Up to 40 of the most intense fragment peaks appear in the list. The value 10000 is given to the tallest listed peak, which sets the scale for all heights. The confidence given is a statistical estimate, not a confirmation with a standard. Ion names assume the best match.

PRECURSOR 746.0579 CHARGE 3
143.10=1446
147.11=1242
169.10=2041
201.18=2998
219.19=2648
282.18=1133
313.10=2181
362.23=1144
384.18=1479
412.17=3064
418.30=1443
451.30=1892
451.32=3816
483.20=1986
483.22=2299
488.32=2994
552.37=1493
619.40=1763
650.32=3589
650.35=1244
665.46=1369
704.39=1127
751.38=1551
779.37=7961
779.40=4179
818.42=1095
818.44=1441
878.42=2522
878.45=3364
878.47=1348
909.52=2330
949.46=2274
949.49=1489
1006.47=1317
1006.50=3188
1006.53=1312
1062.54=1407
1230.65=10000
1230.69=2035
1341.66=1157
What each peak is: b1 = 362.23 | y4 = 488.32 | b4 = 650.35 | y6 = 704.39 | b5 = 779.37 | y7 = 818.44 | b6 = 878.45 | y8 = 949.49 | b7 = 1006.50 | y11 = 1230.65 | y12-NH3 = 1341.66
Possible peptides:
  (+304.21)-GSSNEVQPALMNTDLLSR, 99%
Mods: an iTRAQ 8-plex tag on the N-terminus
Elemental formula: C86[13C]7H158N27[15N]O33S
Calculated mass: 2235.1472 Da
Bond coverage: 9 of 17
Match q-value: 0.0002
Measured neutral mass: 2235.152 Da

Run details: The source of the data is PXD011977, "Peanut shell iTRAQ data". Taxon: Arachis hypogaea. Experimental condition: run type: fraction series; material: shell; extract: high-pH reversed-phase peptide fraction; itraq channels: mixed treatment conditions. The digestion used trypsin. Acquisition instrument: TripleTOF 5600.